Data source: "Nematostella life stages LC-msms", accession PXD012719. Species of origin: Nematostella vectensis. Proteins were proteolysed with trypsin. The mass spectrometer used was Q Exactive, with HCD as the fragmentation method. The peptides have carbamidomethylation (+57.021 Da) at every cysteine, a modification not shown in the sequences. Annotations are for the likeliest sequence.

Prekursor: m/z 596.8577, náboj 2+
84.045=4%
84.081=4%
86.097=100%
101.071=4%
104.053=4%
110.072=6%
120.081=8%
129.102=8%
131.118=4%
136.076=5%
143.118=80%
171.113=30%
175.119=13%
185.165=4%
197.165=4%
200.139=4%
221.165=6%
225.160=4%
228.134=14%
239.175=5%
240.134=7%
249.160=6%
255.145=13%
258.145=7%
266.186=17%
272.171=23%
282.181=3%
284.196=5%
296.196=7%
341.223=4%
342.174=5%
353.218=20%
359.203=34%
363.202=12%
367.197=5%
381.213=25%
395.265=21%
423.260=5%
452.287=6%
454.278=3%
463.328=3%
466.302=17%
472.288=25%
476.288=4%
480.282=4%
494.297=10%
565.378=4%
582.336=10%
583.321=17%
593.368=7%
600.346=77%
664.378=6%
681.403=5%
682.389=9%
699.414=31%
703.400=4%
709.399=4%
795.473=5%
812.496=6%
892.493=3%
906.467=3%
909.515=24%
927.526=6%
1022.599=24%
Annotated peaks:
- 175.119: y1
- 272.171: y2
- 359.203: y3
- 472.288: y4
- 600.346: y5
- 699.414: y6
- 812.496: y7
- 909.515: y8
- 1022.599: y9
- 171.113: b2
- 284.196: b3
- 381.213: b4
- 494.297: b5
- 593.368: b6
- 255.145: y2-17
- 342.174: y3-17
- 454.278: y4-18
- 582.336: y5-18
- 583.321: y5-17
- 681.403: y6-18
- 682.389: y6-17
- 795.473: y7-17
- 892.493: y8-17
- 266.186: b3-18
- 363.202: b4-18
- 476.288: b5-18
- 143.118: a2
- 353.218: a4
- 466.302: a5
- 200.139: VQ-28 internal
- 228.134: VQ internal
- 423.260: LN[-17.0265]LV internal
- 84.045: immonium Q-17
- 86.097: immonium L/I
- 101.071: immonium Q
Best candidate: GILN[-17.0265]LVQISPR, 90%
Formula: C54H93N15O15
Explained intensity: 81%
Backbone bonds with an ion: 9 of 10
Protein match: Vitellogenin (NEMVEDRAFT_v1g205229, A7S177)
Protein's organism: Nematostella vectensis
Measured neutral mass: 1191.701 Da